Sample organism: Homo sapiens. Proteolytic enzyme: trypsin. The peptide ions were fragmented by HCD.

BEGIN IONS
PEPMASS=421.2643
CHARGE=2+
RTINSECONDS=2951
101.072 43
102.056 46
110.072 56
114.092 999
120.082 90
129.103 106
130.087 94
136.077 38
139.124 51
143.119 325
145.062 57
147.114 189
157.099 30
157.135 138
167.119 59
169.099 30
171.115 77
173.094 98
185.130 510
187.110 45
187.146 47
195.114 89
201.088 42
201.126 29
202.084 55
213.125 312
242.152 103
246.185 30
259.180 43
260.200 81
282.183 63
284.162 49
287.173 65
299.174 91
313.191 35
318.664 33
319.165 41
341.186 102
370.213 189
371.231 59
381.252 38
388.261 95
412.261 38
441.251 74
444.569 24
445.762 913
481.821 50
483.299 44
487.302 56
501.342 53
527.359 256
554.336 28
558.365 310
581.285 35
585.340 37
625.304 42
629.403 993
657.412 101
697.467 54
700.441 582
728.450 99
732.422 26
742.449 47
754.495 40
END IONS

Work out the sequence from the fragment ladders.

Precursor m/z 421.2643, charge 2+, neutral mass 840.514 Da.

From a start of water plus a proton (19.018), the y ions read from the C-terminal end:
y1 147.114: +128.096 = K
y2 260.200: +113.086 = L/I
y3 388.261: +128.061 = Q
y4 501.342: +113.081 = L/I
y5 558.365: +57.023 = G
y6 629.403: +71.038 = A
y7 700.441: +71.038 = A
The gap from the last y ion to the whole peptide (MH+) is 141.08, which corresponds to V with the terminal +42.01

Stepping through the b ions from the N-terminus, beginning from a proton (1.007):
b 213.125: +212.118 = a gap, left open
b 284.162: +71.037 = A
b 341.186: +57.024 = G

The matched peptide is (ac)-VAAGLQIK, calculated mass 840.507 Da. The ladders do not distinguish L from I.

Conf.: almost certain, 99%
Explained peaks: 114.092 -> a1, 629.403 -> y6, 700.441 -> y7, 185.130 -> a2, 143.119 -> int GL-CO, 213.125 -> b2, 558.365 -> y5, 147.114 -> y1, 370.213 -> int AGLQ, 129.103 -> y1-H2O, 242.152 -> int LQ, 341.186 -> b4, 388.261 -> y3, 130.087 -> y1-NH3, 299.174 -> int GLQ, 195.114 -> b2-H2O, 260.200 -> y2, 171.115 -> int GL, 371.231 -> y3-NH3, 501.342 -> y4, 284.162 -> b3, 101.072 -> imm(Q), 412.261 -> precursor-H2O²⁺, 313.191 -> a4